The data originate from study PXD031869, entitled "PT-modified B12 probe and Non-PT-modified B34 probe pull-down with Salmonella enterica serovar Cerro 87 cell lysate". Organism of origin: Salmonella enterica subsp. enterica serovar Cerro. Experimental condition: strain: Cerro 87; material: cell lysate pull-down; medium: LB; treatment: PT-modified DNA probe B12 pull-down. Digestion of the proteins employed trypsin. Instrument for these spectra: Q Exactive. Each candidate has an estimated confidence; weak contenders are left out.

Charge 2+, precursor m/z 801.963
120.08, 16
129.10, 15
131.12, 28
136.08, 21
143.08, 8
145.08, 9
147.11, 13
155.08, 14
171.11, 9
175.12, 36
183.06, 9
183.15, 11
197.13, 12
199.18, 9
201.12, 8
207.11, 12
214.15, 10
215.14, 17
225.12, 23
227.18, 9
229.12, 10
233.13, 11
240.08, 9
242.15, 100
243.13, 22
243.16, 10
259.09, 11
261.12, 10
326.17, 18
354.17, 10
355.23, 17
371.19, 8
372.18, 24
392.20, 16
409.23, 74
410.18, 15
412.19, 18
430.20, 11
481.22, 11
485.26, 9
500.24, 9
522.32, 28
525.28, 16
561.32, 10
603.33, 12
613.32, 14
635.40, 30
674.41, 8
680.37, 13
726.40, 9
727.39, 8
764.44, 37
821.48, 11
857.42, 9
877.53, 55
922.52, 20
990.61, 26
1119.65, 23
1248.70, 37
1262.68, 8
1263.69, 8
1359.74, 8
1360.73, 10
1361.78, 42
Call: LQIEEILELLPHR, 99%
Mods: none | Formula: C73H123N19O21
Fragment assignments: 242.15 b2, 409.23 y3, 877.53 y7, 1361.78 y11, 764.44 y6, 1248.70 y10, 175.12 y1, 635.40 y5, 522.32 y4, 990.61 y8, 372.18 internal-IEE, 1119.65 y9, 225.12 b2-17, 243.13 internal-IE, 215.14 internal-IE-28, 355.23 b3, 392.20 y3-17, 613.32 b5, 821.48 b7-18, 259.09 internal-EE, 354.17 internal-IEE-18, 214.15 a2, 485.26 internal-IEEI, 227.18 internal-IL, 726.40 b6, 199.18 internal-IL-28, 371.19 internal-QIE